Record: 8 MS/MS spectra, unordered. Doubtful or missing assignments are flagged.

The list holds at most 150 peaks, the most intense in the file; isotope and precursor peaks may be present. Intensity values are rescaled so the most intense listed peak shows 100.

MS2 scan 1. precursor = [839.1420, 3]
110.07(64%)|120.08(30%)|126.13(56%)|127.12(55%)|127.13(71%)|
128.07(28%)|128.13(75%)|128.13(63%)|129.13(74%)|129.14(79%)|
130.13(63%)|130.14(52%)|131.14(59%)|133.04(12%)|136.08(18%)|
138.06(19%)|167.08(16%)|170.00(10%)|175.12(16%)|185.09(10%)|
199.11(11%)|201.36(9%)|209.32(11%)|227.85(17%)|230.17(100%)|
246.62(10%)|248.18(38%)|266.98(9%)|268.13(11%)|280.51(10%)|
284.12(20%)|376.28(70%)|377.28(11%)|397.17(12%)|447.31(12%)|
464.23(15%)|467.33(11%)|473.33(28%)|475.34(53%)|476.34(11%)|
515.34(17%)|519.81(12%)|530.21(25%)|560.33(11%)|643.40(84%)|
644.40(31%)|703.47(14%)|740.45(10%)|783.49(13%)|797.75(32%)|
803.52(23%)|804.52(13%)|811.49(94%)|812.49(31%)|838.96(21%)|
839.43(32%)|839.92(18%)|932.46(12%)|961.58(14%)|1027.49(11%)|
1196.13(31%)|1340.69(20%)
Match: unassigned

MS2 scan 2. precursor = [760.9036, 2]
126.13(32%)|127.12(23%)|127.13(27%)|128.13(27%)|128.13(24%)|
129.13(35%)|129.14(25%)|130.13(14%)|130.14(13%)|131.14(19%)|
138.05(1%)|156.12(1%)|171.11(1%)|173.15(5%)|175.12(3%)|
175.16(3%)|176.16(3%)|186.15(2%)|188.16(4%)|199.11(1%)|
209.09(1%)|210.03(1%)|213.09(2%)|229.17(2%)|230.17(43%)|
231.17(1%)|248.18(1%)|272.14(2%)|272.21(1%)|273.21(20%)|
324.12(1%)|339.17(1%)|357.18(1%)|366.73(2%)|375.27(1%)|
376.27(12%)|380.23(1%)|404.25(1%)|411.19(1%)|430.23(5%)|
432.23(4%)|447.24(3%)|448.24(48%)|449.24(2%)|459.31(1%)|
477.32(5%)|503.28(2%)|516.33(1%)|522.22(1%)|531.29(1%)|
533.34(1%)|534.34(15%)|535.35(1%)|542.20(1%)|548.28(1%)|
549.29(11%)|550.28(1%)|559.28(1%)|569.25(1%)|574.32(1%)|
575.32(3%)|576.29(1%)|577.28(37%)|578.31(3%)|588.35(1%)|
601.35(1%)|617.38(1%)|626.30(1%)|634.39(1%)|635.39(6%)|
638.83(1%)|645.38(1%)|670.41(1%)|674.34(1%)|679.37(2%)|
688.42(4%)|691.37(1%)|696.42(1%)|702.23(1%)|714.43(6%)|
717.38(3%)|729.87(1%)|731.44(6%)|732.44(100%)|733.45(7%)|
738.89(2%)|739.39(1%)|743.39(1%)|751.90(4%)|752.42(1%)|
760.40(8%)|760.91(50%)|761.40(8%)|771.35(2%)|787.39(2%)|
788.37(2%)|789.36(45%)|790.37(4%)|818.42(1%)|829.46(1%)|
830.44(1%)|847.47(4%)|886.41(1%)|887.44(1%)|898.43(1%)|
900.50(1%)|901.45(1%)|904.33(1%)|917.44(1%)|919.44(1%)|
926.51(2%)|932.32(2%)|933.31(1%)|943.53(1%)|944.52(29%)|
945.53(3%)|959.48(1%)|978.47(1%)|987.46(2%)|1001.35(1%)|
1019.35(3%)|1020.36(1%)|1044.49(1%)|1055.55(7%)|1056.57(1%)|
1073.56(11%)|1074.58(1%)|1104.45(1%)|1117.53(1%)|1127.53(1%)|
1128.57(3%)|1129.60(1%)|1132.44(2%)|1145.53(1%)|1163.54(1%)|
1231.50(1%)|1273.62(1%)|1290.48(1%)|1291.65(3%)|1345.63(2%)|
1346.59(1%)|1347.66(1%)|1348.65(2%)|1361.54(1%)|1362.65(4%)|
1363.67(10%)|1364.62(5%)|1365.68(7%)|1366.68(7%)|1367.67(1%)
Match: no reliable match

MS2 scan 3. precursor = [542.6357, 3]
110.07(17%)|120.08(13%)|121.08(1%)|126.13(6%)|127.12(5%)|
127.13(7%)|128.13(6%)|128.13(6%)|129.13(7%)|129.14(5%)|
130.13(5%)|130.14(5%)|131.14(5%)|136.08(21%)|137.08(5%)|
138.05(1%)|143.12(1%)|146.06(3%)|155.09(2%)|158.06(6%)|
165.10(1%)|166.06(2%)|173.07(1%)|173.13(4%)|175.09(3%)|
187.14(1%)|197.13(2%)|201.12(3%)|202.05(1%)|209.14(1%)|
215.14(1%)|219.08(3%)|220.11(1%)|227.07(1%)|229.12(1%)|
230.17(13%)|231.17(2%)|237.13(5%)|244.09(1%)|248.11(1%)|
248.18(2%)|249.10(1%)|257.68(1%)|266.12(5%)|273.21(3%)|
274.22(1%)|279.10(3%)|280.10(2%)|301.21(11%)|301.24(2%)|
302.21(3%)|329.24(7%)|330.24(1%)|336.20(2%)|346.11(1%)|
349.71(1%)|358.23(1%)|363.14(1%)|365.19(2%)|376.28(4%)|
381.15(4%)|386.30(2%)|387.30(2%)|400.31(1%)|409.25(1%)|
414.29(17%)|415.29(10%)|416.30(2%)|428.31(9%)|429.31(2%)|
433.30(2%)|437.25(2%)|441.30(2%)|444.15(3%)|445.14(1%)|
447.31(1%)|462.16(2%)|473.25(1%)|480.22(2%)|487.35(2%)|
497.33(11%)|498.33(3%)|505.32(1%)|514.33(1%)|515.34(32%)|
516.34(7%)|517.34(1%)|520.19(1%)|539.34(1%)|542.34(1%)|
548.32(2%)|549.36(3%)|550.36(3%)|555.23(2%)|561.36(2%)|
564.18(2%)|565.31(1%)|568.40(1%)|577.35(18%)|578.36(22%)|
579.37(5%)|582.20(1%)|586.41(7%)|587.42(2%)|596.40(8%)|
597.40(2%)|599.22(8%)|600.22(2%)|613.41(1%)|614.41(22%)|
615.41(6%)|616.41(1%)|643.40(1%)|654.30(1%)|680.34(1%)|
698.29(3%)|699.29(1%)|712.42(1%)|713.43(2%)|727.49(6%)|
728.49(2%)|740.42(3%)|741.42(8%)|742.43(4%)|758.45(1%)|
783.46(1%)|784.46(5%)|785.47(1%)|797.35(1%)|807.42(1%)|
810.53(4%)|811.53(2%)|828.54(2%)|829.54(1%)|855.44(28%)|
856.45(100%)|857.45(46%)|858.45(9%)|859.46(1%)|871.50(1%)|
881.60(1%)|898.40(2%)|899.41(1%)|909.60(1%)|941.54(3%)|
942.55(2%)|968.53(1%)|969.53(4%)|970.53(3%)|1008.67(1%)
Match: unknown

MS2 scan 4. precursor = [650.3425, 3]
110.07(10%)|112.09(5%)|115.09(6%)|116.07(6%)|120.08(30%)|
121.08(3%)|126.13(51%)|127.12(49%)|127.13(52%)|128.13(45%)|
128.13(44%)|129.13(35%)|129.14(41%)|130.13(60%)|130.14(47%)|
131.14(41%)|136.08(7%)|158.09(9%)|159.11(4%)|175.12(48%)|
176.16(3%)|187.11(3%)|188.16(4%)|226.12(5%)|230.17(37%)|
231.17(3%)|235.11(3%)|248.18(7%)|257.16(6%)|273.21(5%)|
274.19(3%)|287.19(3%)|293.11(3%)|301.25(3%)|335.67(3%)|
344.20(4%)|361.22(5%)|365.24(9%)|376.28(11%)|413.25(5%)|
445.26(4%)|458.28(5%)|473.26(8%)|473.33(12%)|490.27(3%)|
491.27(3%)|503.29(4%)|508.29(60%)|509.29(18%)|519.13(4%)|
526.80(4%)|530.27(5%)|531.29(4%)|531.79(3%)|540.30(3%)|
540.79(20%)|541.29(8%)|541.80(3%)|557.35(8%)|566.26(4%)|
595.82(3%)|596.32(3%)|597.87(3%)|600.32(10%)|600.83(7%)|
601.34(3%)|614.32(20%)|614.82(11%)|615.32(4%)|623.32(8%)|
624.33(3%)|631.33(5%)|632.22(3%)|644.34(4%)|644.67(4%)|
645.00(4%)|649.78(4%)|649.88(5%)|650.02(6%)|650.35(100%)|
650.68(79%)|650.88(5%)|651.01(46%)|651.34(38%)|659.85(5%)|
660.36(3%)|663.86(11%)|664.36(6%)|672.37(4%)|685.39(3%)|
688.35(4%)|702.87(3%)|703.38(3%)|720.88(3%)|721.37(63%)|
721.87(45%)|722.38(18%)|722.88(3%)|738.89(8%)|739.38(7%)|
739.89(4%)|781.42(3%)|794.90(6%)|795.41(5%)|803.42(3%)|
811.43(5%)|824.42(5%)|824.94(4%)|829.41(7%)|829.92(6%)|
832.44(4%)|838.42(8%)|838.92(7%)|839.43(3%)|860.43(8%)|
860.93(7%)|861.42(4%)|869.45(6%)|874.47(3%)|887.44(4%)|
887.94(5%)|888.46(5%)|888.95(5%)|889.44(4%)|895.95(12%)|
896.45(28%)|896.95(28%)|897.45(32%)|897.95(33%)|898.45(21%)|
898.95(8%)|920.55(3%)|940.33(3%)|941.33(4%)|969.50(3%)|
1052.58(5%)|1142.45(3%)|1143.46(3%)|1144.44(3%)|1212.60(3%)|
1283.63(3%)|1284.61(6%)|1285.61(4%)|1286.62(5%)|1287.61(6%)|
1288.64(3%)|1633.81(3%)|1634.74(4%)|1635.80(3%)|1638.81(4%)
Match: no confident match

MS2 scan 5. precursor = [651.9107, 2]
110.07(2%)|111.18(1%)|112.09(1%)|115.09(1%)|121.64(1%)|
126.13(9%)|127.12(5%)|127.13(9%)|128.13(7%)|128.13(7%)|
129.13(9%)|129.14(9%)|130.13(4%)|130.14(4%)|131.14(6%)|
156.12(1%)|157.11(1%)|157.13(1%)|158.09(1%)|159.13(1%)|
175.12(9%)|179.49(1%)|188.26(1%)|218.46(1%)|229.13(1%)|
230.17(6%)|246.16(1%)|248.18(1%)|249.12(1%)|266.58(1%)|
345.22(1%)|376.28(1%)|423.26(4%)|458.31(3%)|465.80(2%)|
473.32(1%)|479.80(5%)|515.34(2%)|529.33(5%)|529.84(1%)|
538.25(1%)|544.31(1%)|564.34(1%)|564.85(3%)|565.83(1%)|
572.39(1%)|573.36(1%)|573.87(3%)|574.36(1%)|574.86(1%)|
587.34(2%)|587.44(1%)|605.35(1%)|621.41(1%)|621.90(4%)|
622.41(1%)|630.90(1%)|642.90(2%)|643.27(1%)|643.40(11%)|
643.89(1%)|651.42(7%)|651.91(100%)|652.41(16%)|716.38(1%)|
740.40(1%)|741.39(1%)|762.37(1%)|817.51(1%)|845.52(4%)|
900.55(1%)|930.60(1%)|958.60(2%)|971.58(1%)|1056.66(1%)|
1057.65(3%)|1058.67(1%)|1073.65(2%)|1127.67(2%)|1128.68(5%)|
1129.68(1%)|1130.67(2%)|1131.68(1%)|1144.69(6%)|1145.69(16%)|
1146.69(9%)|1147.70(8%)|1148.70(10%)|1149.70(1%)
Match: [TMT6plex]-K[TMT6plex]EELVAR
Match confidence: very likely
PTMs: a TMT 6/10/11-plex tag on the N-terminus and a TMT 6/10/11-plex tag on K1; Formula: C52[13C]8H105N13[15N]2O16
Explained peaks:
mz,ion
175.12,y1 +R
246.16,y2 +A
345.22,y3 +V
458.31,y4 +L
587.34,y5 +E
716.38,y6 +E
845.52,b3 +[TMT6plex]-K[TMT6plex]EE
958.60,b4 +L
479.80,b4^2+
1057.65,b5 +V
529.33,b5^2+
1128.68,b6 +A
564.85,b6^2+
157.11,y1-18
158.09,y1-17
229.13,y2-17
817.51,a3
930.60,a4
642.90,p-18^2+
643.40,p-17^2+
651.91,p^2+
112.09,immonium R-17
230.17,tag ion
126.13,reporter
127.12,reporter
127.13,reporter
128.13,reporter
128.13,reporter
129.13,reporter
129.14,reporter
130.13,reporter
130.14,reporter
131.14,reporter
529.84,b5^2+ M+1
643.89,p-17^2+ M+1
652.41,p^2+ M+1
1058.67,b5 M+1
1129.68,b6 M+1

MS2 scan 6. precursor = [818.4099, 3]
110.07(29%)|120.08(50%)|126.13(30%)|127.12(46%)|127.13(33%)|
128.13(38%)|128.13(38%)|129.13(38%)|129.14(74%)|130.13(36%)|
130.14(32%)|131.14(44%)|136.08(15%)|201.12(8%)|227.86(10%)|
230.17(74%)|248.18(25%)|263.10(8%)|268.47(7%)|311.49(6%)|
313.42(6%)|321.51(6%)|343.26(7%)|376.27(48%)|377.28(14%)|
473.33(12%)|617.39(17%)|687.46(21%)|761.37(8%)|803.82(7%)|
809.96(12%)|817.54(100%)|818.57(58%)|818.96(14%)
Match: no reliable match

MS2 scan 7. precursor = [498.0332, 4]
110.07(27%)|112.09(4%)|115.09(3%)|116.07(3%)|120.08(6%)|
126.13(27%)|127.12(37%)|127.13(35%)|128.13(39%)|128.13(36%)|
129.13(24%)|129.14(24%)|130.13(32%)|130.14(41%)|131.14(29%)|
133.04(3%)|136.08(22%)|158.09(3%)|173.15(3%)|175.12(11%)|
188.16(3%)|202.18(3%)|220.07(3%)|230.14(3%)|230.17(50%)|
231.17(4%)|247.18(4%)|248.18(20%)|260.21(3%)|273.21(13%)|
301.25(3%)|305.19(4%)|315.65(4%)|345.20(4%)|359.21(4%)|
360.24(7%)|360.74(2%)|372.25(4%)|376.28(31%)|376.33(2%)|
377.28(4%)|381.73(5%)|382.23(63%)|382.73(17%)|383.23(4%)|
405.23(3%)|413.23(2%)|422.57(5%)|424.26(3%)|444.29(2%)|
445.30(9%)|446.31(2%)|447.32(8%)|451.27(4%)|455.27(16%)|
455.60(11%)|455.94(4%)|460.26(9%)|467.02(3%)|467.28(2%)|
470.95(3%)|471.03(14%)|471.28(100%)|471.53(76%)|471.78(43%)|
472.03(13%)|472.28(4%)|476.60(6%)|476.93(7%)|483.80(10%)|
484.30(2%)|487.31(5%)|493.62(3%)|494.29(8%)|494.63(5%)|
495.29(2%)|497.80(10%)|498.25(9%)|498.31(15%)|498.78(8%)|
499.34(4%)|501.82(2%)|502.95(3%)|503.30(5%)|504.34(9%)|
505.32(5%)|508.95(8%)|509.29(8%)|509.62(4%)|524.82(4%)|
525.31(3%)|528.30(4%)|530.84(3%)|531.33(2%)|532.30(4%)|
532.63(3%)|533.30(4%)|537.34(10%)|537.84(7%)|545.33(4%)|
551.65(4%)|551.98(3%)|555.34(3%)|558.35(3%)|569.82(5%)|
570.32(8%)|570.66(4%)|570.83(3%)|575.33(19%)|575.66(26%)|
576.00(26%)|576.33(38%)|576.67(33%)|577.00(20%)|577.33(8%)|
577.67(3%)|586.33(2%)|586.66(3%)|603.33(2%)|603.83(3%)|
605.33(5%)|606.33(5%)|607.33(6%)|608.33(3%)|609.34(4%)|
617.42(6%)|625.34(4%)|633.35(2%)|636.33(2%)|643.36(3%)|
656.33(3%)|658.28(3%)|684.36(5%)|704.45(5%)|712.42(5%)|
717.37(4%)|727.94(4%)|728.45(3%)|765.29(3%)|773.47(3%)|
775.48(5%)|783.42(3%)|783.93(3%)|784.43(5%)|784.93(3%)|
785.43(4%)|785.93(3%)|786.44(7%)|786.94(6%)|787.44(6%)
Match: unidentified

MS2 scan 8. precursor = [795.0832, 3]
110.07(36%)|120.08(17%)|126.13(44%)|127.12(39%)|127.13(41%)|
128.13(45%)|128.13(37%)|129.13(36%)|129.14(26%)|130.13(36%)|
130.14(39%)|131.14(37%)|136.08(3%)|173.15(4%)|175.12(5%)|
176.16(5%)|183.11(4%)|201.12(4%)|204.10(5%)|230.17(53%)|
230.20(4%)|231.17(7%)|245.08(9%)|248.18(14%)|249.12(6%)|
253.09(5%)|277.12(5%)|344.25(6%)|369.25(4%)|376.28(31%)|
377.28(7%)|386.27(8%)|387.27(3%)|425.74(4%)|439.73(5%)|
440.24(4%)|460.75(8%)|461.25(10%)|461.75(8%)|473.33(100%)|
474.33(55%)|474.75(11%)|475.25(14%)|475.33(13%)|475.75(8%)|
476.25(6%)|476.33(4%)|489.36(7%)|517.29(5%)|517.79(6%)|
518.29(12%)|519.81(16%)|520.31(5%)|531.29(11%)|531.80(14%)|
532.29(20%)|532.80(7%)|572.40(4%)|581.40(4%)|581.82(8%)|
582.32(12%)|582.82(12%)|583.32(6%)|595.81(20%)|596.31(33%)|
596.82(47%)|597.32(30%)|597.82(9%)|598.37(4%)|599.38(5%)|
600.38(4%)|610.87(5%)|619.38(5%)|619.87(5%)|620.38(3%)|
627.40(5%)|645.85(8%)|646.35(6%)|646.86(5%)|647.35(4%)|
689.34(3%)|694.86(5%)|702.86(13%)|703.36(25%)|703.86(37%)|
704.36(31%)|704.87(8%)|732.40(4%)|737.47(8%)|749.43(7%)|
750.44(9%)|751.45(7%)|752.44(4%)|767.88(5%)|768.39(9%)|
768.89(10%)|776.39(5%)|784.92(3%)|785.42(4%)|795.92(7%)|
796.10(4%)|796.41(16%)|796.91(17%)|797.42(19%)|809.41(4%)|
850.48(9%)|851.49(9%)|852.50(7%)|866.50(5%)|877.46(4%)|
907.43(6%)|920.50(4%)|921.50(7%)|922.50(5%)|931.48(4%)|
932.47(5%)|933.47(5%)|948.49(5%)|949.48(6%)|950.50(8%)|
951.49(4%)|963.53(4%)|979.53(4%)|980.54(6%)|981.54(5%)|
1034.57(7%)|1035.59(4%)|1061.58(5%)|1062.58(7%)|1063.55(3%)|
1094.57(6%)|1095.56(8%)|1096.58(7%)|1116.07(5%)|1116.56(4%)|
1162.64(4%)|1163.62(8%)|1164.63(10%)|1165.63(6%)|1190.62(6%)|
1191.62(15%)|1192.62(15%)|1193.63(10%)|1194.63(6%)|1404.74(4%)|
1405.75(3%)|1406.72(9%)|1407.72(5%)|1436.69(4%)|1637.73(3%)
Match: no confident match

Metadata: The sample originates from Homo sapiens. Sample conditions: material: vitreous humor. enzyme=trypsin. Spectra were acquired by HCD fragmentation; the instrument was Orbitrap Exploris 480.